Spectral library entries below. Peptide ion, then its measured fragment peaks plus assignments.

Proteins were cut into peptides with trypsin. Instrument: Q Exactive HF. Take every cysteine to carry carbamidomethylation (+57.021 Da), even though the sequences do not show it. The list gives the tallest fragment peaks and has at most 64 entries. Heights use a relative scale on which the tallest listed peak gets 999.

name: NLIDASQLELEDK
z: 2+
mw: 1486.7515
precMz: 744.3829
peak_list:
  - {mz: 110.072, rel: 13}
  - {mz: 120.081, rel: 52}
  - {mz: 129.102, rel: 53, assignment: "y1-H2O"}
  - {mz: 130.086, rel: 30, assignment: "y1-NH3"}
  - {mz: 136.076, rel: 68}
  - {mz: 141.102, rel: 46}
  - {mz: 147.113, rel: 66, assignment: "y1"}
  - {mz: 155.118, rel: 100}
  - {mz: 159.077, rel: 24, assignment: "int. AS"}
  - {mz: 159.091, rel: 20}
  - {mz: 175.119, rel: 25}
  - {mz: 183.113, rel: 160}
  - {mz: 187.071, rel: 27, assignment: "int. DA"}
  - {mz: 199.180, rel: 32, assignment: "int. LI-CO"}
  - {mz: 200.139, rel: 999, assignment: "a2"}
  - {mz: 201.123, rel: 35, assignment: "int. ID-CO"}
  - {mz: 211.538, rel: 34}
  - {mz: 216.098, rel: 44, assignment: "int. SQ"}
  - {mz: 227.174, rel: 14, assignment: "int. LI"}
  - {mz: 228.134, rel: 450, assignment: "b2"}
  - {mz: 229.116, rel: 48, assignment: "int. ID"}
  - {mz: 242.149, rel: 25, assignment: "int. QL"}
  - {mz: 243.134, rel: 57, assignment: "int. LE"}
  - {mz: 254.149, rel: 28}
  - {mz: 262.139, rel: 116, assignment: "y2"}
  - {mz: 279.133, rel: 76}
  - {mz: 282.144, rel: 51}
  - {mz: 282.181, rel: 52}
  - {mz: 296.196, rel: 13}
  - {mz: 300.156, rel: 24, assignment: "int. IDA"}
  - {mz: 323.206, rel: 29, assignment: "b3-H2O"}
  - {mz: 324.191, rel: 31, assignment: "b3-NH3"}
  - {mz: 325.187, rel: 25}
  - {mz: 329.182, rel: 23, assignment: "int. SQL"}
  - {mz: 341.219, rel: 173, assignment: "b3"}
  - {mz: 353.183, rel: 80}
  - {mz: 354.164, rel: 28}
  - {mz: 358.163, rel: 25, assignment: "int. LED"}
  - {mz: 373.173, rel: 60, assignment: "y3-H2O"}
  - {mz: 384.151, rel: 27}
  - {mz: 391.180, rel: 47, assignment: "y3"}
  - {mz: 402.162, rel: 46, assignment: "int. DASQ"}
  - {mz: 414.201, rel: 13}
  - {mz: 458.227, rel: 15, assignment: "int. SQLE"}
  - {mz: 497.238, rel: 13}
  - {mz: 498.220, rel: 13}
  - {mz: 504.267, rel: 163, assignment: "y4"}
  - {mz: 515.247, rel: 63}
  - {mz: 585.411, rel: 23}
  - {mz: 615.298, rel: 33, assignment: "y5-H2O"}
  - {mz: 626.279, rel: 27}
  - {mz: 633.308, rel: 112, assignment: "y5"}
  - {mz: 644.286, rel: 59}
  - {mz: 739.369, rel: 13}
  - {mz: 746.392, rel: 101, assignment: "y6"}
  - {mz: 757.371, rel: 38}
  - {mz: 857.427, rel: 28, assignment: "y7-NH3"}
  - {mz: 874.445, rel: 38, assignment: "y7"}
  - {mz: 885.529, rel: 36}
  - {mz: 961.485, rel: 94, assignment: "y8"}
  - {mz: 1032.515, rel: 100, assignment: "y9"}
  - {mz: 1129.544, rel: 13, assignment: "y10-H2O"}
  - {mz: 1147.546, rel: 248, assignment: "y10"}
  - {mz: 1260.628, rel: 123, assignment: "y11"}
Estimated probability: 0.99

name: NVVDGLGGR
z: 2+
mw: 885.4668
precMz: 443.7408
peak_list:
  - {mz: 70.066, rel: 184}
  - {mz: 72.081, rel: 706, assignment: "imm V"}
  - {mz: 74.061, rel: 45}
  - {mz: 84.045, rel: 72}
  - {mz: 84.081, rel: 161}
  - {mz: 86.097, rel: 719, assignment: "imm L/I"}
  - {mz: 87.056, rel: 49, assignment: "a1"}
  - {mz: 88.040, rel: 150, assignment: "imm D"}
  - {mz: 101.071, rel: 48}
  - {mz: 102.055, rel: 50}
  - {mz: 110.071, rel: 114}
  - {mz: 112.087, rel: 35, assignment: "imm R-NH3"}
  - {mz: 115.087, rel: 27}
  - {mz: 120.081, rel: 191}
  - {mz: 127.086, rel: 75}
  - {mz: 129.066, rel: 27}
  - {mz: 129.102, rel: 196}
  - {mz: 130.086, rel: 86}
  - {mz: 136.076, rel: 343}
  - {mz: 141.102, rel: 133}
  - {mz: 143.118, rel: 34, assignment: "int. GL-CO"}
  - {mz: 147.113, rel: 150}
  - {mz: 155.081, rel: 25}
  - {mz: 157.133, rel: 105}
  - {mz: 158.092, rel: 78, assignment: "y1-NH3"}
  - {mz: 166.061, rel: 27}
  - {mz: 169.097, rel: 169}
  - {mz: 171.113, rel: 28, assignment: "int. GL"}
  - {mz: 171.149, rel: 32}
  - {mz: 173.128, rel: 28}
  - {mz: 175.119, rel: 162, assignment: "y1"}
  - {mz: 176.107, rel: 34}
  - {mz: 185.128, rel: 52}
  - {mz: 185.164, rel: 96}
  - {mz: 186.123, rel: 999, assignment: "a2"}
  - {mz: 187.108, rel: 24}
  - {mz: 197.128, rel: 71}
  - {mz: 199.180, rel: 28}
  - {mz: 211.171, rel: 29}
  - {mz: 214.118, rel: 258, assignment: "b2"}
  - {mz: 215.139, rel: 60}
  - {mz: 223.155, rel: 27}
  - {mz: 243.133, rel: 28}
  - {mz: 244.165, rel: 40}
  - {mz: 246.156, rel: 24}
  - {mz: 248.160, rel: 38}
  - {mz: 251.102, rel: 36}
  - {mz: 251.150, rel: 47}
  - {mz: 260.197, rel: 27}
  - {mz: 272.131, rel: 65}
  - {mz: 278.114, rel: 30}
  - {mz: 289.162, rel: 41, assignment: "y3"}
  - {mz: 313.186, rel: 29, assignment: "b3"}
  - {mz: 333.186, rel: 30}
  - {mz: 387.711, rel: 53}
  - {mz: 398.725, rel: 29}
  - {mz: 459.267, rel: 375, assignment: "y5"}
  - {mz: 474.256, rel: 37}
  - {mz: 496.250, rel: 79}
  - {mz: 574.293, rel: 195, assignment: "y6"}
  - {mz: 609.332, rel: 33}
  - {mz: 630.335, rel: 32}
  - {mz: 673.362, rel: 319, assignment: "y7"}
  - {mz: 782.412, rel: 30}
Estimated probability: 0.99

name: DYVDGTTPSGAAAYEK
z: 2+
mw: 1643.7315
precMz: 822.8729
peak_list:
  - {mz: 120.082, rel: 24}
  - {mz: 129.102, rel: 70, assignment: "y1-H2O"}
  - {mz: 130.086, rel: 25, assignment: "y1-NH3"}
  - {mz: 136.076, rel: 218, assignment: "imm Y"}
  - {mz: 147.113, rel: 106, assignment: "y1"}
  - {mz: 161.254, rel: 27}
  - {mz: 175.119, rel: 27}
  - {mz: 185.092, rel: 84, assignment: "int. PS"}
  - {mz: 186.122, rel: 15}
  - {mz: 209.687, rel: 18}
  - {mz: 215.102, rel: 38, assignment: "int. VD"}
  - {mz: 216.096, rel: 16, assignment: "int. SGA"}
  - {mz: 224.102, rel: 20, assignment: "int. PSG-H2O"}
  - {mz: 233.092, rel: 26}
  - {mz: 235.143, rel: 31}
  - {mz: 242.113, rel: 31, assignment: "int. PSG"}
  - {mz: 251.073, rel: 35}
  - {mz: 251.102, rel: 999, assignment: "a2"}
  - {mz: 256.092, rel: 40}
  - {mz: 258.145, rel: 74, assignment: "y2-H2O"}
  - {mz: 272.126, rel: 18, assignment: "int. VDG"}
  - {mz: 276.154, rel: 35, assignment: "y2"}
  - {mz: 279.097, rel: 651, assignment: "b2"}
  - {mz: 279.131, rel: 31}
  - {mz: 293.111, rel: 18, assignment: "int. YE"}
  - {mz: 313.150, rel: 41, assignment: "int. PSGA"}
  - {mz: 314.381, rel: 17}
  - {mz: 355.163, rel: 25}
  - {mz: 357.141, rel: 70}
  - {mz: 378.166, rel: 75, assignment: "b3"}
  - {mz: 380.145, rel: 25}
  - {mz: 384.189, rel: 70, assignment: "int. PSGAA"}
  - {mz: 427.231, rel: 24}
  - {mz: 434.200, rel: 24}
  - {mz: 437.212, rel: 25}
  - {mz: 439.218, rel: 115, assignment: "y3"}
  - {mz: 447.215, rel: 20, assignment: "y9^2"}
  - {mz: 455.225, rel: 125, assignment: "int. PSGAAA"}
  - {mz: 456.221, rel: 18, assignment: "int. PSGAAA iso1"}
  - {mz: 463.183, rel: 25}
  - {mz: 510.258, rel: 131, assignment: "y4"}
  - {mz: 538.261, rel: 23}
  - {mz: 559.249, rel: 23}
  - {mz: 581.292, rel: 156, assignment: "y5"}
  - {mz: 618.290, rel: 35}
  - {mz: 652.327, rel: 31, assignment: "y6"}
  - {mz: 682.305, rel: 22}
  - {mz: 709.348, rel: 79, assignment: "y7"}
  - {mz: 747.326, rel: 38}
  - {mz: 765.347, rel: 23, assignment: "y15^2"}
  - {mz: 796.379, rel: 78, assignment: "y8"}
  - {mz: 814.136, rel: 22}
  - {mz: 875.421, rel: 27, assignment: "y9-H2O"}
  - {mz: 893.434, rel: 569, assignment: "y9"}
  - {mz: 994.483, rel: 145, assignment: "y10"}
  - {mz: 1095.522, rel: 23, assignment: "y11"}
  - {mz: 1152.544, rel: 97, assignment: "y12"}
  - {mz: 1249.557, rel: 28, assignment: "y13-H2O"}
  - {mz: 1267.582, rel: 122, assignment: "y13"}
  - {mz: 1338.485, rel: 23}
Estimated probability: 0.99

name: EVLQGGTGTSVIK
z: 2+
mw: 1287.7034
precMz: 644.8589
peak_list:
  - {mz: 101.071, rel: 227, assignment: "imm Q"}
  - {mz: 102.055, rel: 78, assignment: "a1"}
  - {mz: 120.081, rel: 52}
  - {mz: 129.102, rel: 184, assignment: "y1-H2O"}
  - {mz: 130.086, rel: 111, assignment: "y1-NH3"}
  - {mz: 131.081, rel: 50, assignment: "int. GT-CO"}
  - {mz: 131.118, rel: 219}
  - {mz: 136.075, rel: 200}
  - {mz: 147.112, rel: 237, assignment: "y1"}
  - {mz: 157.097, rel: 51}
  - {mz: 157.133, rel: 48}
  - {mz: 159.076, rel: 48, assignment: "int. GT"}
  - {mz: 169.133, rel: 55}
  - {mz: 175.119, rel: 50}
  - {mz: 183.112, rel: 191}
  - {mz: 185.128, rel: 59}
  - {mz: 185.164, rel: 74, assignment: "int. VL-CO"}
  - {mz: 186.087, rel: 48, assignment: "int. QG"}
  - {mz: 197.127, rel: 64}
  - {mz: 201.123, rel: 999, assignment: "a2"}
  - {mz: 210.624, rel: 79}
  - {mz: 211.108, rel: 158, assignment: "b2-H2O"}
  - {mz: 213.159, rel: 58, assignment: "int. VL"}
  - {mz: 215.139, rel: 48}
  - {mz: 225.122, rel: 88}
  - {mz: 229.118, rel: 630, assignment: "b2"}
  - {mz: 242.150, rel: 326, assignment: "int. LQ"}
  - {mz: 260.196, rel: 168, assignment: "y2"}
  - {mz: 296.195, rel: 48}
  - {mz: 299.136, rel: 40}
  - {mz: 299.171, rel: 43, assignment: "int. LQG"}
  - {mz: 324.191, rel: 158, assignment: "b3-H2O"}
  - {mz: 341.221, rel: 33, assignment: "int. VLQ"}
  - {mz: 342.202, rel: 59, assignment: "b3"}
  - {mz: 359.263, rel: 67, assignment: "y3"}
  - {mz: 367.233, rel: 27}
  - {mz: 428.213, rel: 28}
  - {mz: 446.295, rel: 116, assignment: "y4"}
  - {mz: 465.258, rel: 190, assignment: "y10-H2O^2"}
  - {mz: 465.753, rel: 75, assignment: "y10-H2O^2 iso1"}
  - {mz: 467.185, rel: 52}
  - {mz: 485.200, rel: 28}
  - {mz: 524.248, rel: 85}
  - {mz: 525.237, rel: 28}
  - {mz: 536.207, rel: 46}
  - {mz: 542.254, rel: 109}
  - {mz: 547.342, rel: 70, assignment: "y5"}
  - {mz: 554.218, rel: 71}
  - {mz: 604.365, rel: 192, assignment: "y6"}
  - {mz: 653.281, rel: 58}
  - {mz: 655.339, rel: 65}
  - {mz: 670.312, rel: 50}
  - {mz: 705.417, rel: 89, assignment: "y7"}
  - {mz: 762.434, rel: 142, assignment: "y8"}
  - {mz: 783.405, rel: 52}
  - {mz: 801.431, rel: 61}
  - {mz: 819.457, rel: 877, assignment: "y9"}
  - {mz: 832.429, rel: 60}
  - {mz: 903.484, rel: 50}
  - {mz: 912.477, rel: 46}
  - {mz: 929.496, rel: 72, assignment: "y10-H2O"}
  - {mz: 930.488, rel: 345}
  - {mz: 947.520, rel: 146, assignment: "y10"}
  - {mz: 1060.597, rel: 149, assignment: "y11"}
Estimated probability: 0.99

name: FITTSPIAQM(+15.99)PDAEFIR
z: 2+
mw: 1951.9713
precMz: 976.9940
peak_list:
  - {mz: 136.076, rel: 56}
  - {mz: 147.113, rel: 37}
  - {mz: 171.076, rel: 129}
  - {mz: 175.119, rel: 166, assignment: "y1"}
  - {mz: 183.148, rel: 287, assignment: "int. PI-CO"}
  - {mz: 185.092, rel: 262, assignment: "int. SP"}
  - {mz: 197.129, rel: 35, assignment: "int. IT-H2O"}
  - {mz: 200.101, rel: 31, assignment: "int. AQ"}
  - {mz: 211.143, rel: 163, assignment: "int. PI"}
  - {mz: 215.138, rel: 104, assignment: "int. IT"}
  - {mz: 229.118, rel: 31}
  - {mz: 233.140, rel: 41}
  - {mz: 233.165, rel: 758, assignment: "a2"}
  - {mz: 235.106, rel: 45}
  - {mz: 254.110, rel: 48}
  - {mz: 261.159, rel: 517, assignment: "b2"}
  - {mz: 270.183, rel: 35}
  - {mz: 272.124, rel: 221}
  - {mz: 280.165, rel: 36, assignment: "int. SPI-H2O"}
  - {mz: 282.181, rel: 107, assignment: "int. PIA"}
  - {mz: 288.202, rel: 50, assignment: "y2"}
  - {mz: 298.176, rel: 49, assignment: "int. SPI"}
  - {mz: 344.194, rel: 140, assignment: "b3-H2O"}
  - {mz: 347.139, rel: 33, assignment: "int. AQM(+15.99)"}
  - {mz: 357.172, rel: 39}
  - {mz: 362.206, rel: 162, assignment: "b3"}
  - {mz: 406.977, rel: 33}
  - {mz: 408.303, rel: 34}
  - {mz: 410.238, rel: 61, assignment: "int. PIAQ"}
  - {mz: 413.162, rel: 30, assignment: "int. PDAE"}
  - {mz: 419.191, rel: 48}
  - {mz: 427.232, rel: 60}
  - {mz: 435.270, rel: 112, assignment: "y3"}
  - {mz: 445.242, rel: 106, assignment: "b4-H2O"}
  - {mz: 470.247, rel: 35}
  - {mz: 514.265, rel: 130}
  - {mz: 532.275, rel: 57, assignment: "b5-H2O"}
  - {mz: 564.315, rel: 33, assignment: "y4"}
  - {mz: 635.350, rel: 563, assignment: "y5"}
  - {mz: 670.359, rel: 30, assignment: "y12-CH4SO^2"}
  - {mz: 702.348, rel: 110, assignment: "y12^2"}
  - {mz: 830.417, rel: 38}
  - {mz: 847.430, rel: 732, assignment: "y7"}
  - {mz: 930.457, rel: 161, assignment: "y8-CH4SO"}
  - {mz: 994.467, rel: 185, assignment: "y8"}
  - {mz: 995.457, rel: 46, assignment: "y8 iso1"}
  - {mz: 1058.519, rel: 180, assignment: "y9-CH4SO"}
  - {mz: 1122.525, rel: 139, assignment: "y9"}
  - {mz: 1129.559, rel: 396, assignment: "y10-CH4SO"}
  - {mz: 1159.543, rel: 33}
  - {mz: 1193.551, rel: 207, assignment: "y10"}
  - {mz: 1224.259, rel: 38}
  - {mz: 1242.640, rel: 65, assignment: "y11-CH4SO"}
  - {mz: 1306.645, rel: 47, assignment: "y11"}
  - {mz: 1339.698, rel: 999, assignment: "y12-CH4SO"}
  - {mz: 1386.695, rel: 33}
  - {mz: 1403.690, rel: 360, assignment: "y12"}
  - {mz: 1426.738, rel: 195, assignment: "y13-CH4SO"}
  - {mz: 1490.715, rel: 49, assignment: "y13"}
  - {mz: 1527.758, rel: 135, assignment: "y14-CH4SO"}
  - {mz: 1592.776, rel: 38}
  - {mz: 1593.723, rel: 36}
  - {mz: 1628.813, rel: 109, assignment: "y15-CH4SO"}
  - {mz: 1629.812, rel: 129, assignment: "y15-CH4SO iso1"}
Estimated probability: 0.99